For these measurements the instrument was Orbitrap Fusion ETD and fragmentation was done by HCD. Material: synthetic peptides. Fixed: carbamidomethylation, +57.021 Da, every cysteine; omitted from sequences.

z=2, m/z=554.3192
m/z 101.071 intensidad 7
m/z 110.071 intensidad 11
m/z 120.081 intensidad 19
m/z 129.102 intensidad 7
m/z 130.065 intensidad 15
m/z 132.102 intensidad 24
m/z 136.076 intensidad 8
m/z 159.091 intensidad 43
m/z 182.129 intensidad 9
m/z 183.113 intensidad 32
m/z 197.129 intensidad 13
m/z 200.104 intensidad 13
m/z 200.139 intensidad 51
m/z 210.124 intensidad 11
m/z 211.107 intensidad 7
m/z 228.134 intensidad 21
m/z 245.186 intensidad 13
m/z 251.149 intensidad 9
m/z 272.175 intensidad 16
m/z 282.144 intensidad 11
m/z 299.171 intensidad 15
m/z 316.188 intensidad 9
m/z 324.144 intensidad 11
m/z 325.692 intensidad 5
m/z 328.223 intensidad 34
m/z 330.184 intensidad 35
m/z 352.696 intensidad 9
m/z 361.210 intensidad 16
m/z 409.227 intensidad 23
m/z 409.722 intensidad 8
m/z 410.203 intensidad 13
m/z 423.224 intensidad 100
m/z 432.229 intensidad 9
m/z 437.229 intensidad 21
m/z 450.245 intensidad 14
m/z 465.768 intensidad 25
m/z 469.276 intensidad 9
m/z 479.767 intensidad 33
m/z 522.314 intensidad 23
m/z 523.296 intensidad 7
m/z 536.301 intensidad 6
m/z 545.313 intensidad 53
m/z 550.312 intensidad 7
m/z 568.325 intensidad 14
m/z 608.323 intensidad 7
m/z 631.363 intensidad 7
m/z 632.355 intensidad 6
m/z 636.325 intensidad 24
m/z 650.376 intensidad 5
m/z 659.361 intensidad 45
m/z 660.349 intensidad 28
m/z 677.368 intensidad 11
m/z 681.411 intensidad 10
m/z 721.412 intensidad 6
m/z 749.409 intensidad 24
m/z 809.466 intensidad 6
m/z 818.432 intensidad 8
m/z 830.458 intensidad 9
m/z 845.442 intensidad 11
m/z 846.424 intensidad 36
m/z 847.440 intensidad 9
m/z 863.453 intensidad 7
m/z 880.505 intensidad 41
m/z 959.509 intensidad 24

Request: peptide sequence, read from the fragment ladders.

Neutral precursor mass: 1106.624 Da, from m/z 554.3192 at charge 2+.

For the y series, read from the C-terminus and start from water plus a proton (19.018):
y1 132.102: +113.084 = L/I
y2 245.186: +113.084 = L/I
y4 568.325: +323.139 = possibly H + W
y5 681.411: +113.086 = L/I
y6 809.466: +128.055 = Q
y7 880.505: +71.039 = A
Step from the last y ion to MH+: 227.13 = possibly A + R, or L/I + N, or Q + V

b series, read from the N-terminus, beginning at a proton (1.007):
b2 228.134: +227.127 = possibly A + R, or L/I + N, or Q + V
b3 299.171: +71.037 = A
b? 677.368: +378.197 = a gap, left open
b? 863.453: +186.085 = W
Step from the last b ion to MH+ less water: 226.17 = possibly L/I + L/I

Between the cleavages of b 677.368 and y 568.325, by the precursor mass: 137.05 = H

Combined: (227.127 Da)AQLHWLL. These steps give only the mass of each gap. L = Leu or Ile.

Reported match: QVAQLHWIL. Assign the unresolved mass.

227.127 Da is QV, whose residues add up to 227.127.
Whole peptide: calculated 1106.624 Da, measured 1106.624.

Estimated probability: 0.99
Explained peaks:
b7-H2O++ 423.224
p-H2O++ 545.313
a2 200.139
b6-H2O 659.361
immonium W 159.091
y7 880.505
b7-NH3 846.424
b6-H2O++ 330.184
b8-H2O++ 479.767
b6-NH3 660.349
b8-NH3 959.509
y1 132.102
b2 228.134
int. LHW 437.229
b3 299.171
y4 568.325
int. AQLH 450.245
b4-NH3 410.203
int. AQ 200.104
y2 245.186
immonium H 110.071
b2-H2O 210.124
int. HW 324.144
b6 677.368
b3-NH3 282.144
b7-H2O 845.442
y5 681.411
b7-NH3 13C 847.440
b7++ 432.229
int. LH 251.149
y4-H2O 550.312
b7 863.453
b2-NH3 211.107
a1 101.071
y6 809.466